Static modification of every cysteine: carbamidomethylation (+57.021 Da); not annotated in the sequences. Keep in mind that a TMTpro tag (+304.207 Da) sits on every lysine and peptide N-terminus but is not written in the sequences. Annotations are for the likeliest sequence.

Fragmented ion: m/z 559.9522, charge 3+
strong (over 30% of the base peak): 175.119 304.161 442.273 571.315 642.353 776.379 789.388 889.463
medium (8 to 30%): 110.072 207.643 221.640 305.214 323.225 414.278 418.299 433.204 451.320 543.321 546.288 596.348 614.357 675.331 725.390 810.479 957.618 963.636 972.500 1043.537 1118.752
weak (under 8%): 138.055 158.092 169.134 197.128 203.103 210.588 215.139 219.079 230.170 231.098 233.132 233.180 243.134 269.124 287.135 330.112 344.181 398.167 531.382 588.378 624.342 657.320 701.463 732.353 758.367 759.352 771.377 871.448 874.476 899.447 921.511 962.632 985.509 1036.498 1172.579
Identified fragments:
mz,ion
175.119,y1 +R
304.161,y2 +E
433.204,y3 +E
546.288,y4 +L
675.331,y5 +E
776.379,y6 +T
889.463,y7 +I
1036.498,y8 +M(ox)
442.273,b1 +H
221.640,b1^2
571.315,b2 +E
642.353,b3 +A
789.388,b4 +M(ox)
158.092,y1-NH3
287.135,y2-NH3
657.320,y5-H2O
758.367,y6-H2O
759.352,y6-NH3
871.448,y7-H2O
972.500,y8-CH4SO
1043.537,y9-CH4SO
1172.579,y10-CH4SO
624.342,b3-H2O
725.390,b4-CH4SO
771.377,b4-H2O
985.509,b6-H2O
414.278,a1
543.321,a2
614.357,a3
197.128,IT-H2O internal
203.103,TE-CO internal
215.139,IT internal
219.079,AM(ox) internal
231.098,TE internal
243.134,EL internal
344.181,ITE internal
110.072,imm. H
305.214,whole tag
Top candidate: HEAM(ox)ITELEER [high, 99%]
Modified residues: oxidation on M4
Formula: C64[13C]7H117N17[15N]2O25S
Calculated monoisotopic mass: 1676.8364 Da
Explained intensity: 80%
Bonds covered: 10 of 10
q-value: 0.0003
Stretches of unproven order: none

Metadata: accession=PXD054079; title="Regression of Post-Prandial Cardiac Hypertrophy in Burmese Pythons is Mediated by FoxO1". This sample is of Python bivittatus origin. Sample details: material: heart ventricle tissue; mixed: pooled feeding timepoints (TMT multiplex). Enzyme: trypsin. For these measurements the instrument was Q Exactive HF-X. Fragment peaks have been charge-reduced to 1+ wherever their charge could be determined.